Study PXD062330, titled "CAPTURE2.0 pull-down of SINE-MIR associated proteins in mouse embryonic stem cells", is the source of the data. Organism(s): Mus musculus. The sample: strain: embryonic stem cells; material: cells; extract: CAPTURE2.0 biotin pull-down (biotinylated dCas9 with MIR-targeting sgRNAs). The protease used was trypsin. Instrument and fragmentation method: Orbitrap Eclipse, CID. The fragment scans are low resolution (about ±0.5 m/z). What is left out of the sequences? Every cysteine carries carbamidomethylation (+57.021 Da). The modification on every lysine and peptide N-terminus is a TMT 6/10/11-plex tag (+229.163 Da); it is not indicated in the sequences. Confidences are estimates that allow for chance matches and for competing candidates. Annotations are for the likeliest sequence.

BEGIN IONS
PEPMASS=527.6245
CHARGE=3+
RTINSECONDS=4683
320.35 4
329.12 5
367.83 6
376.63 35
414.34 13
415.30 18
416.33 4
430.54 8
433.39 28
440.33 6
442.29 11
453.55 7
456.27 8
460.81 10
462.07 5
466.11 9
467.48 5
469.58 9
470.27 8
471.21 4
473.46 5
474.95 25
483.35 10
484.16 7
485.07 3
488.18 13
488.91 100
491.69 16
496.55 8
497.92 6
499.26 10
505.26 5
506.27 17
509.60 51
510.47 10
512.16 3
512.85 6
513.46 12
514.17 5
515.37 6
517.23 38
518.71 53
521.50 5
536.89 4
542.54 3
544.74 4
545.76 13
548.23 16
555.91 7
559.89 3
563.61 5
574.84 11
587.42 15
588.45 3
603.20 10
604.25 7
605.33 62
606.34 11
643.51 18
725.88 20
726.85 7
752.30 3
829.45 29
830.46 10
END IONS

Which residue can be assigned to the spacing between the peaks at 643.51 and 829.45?
For a gap of 185.94, the match is tryptophan (W), with residue mass 186.08.

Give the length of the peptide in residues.
It contains 9 residues.

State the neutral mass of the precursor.
From (m/z − 1.00728) × 3 we get 1579.852 Da.

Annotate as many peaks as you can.
b5²⁺ 488.91, y4 605.33, b6²⁺ 517.23, y5²⁺ 376.63, b4 829.45, y2 433.39, b4²⁺ or y2-H2O 415.30, b3 643.51, y3 548.23, y4+i 606.34, b8²⁺ 603.20, b4+i 830.46, b2 515.37

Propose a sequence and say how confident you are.
WVQWFGDGK, 99%

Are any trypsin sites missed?
Count: 0.

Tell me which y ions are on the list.
y2, y3, y4 and y5.

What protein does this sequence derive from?
DNA (cytosine-5)-methyltransferase 3B (Dnmt3b, O88509), residues 267 to 275.